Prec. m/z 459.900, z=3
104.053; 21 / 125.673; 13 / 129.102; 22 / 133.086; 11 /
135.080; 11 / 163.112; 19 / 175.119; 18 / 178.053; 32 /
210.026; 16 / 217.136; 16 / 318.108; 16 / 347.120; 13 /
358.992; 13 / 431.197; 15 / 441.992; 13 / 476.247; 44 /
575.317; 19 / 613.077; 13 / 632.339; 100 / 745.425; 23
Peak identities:
104.053  imm M
175.119  y1
217.136  a2
431.197  b4
476.247  y4
575.317  y5
632.339  y6
745.425  y7
What it could be: {"MLADMAIGVETAR": "99%"}
Modifications: none
Formula: C57H100N16O19S2
Bond coverage: 6 of 12
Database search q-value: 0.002
Neutral mass: 1376.678 Da

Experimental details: Cleavage enzyme: trypsin. Fragmentation by HCD; spectra measured on Q Exactive.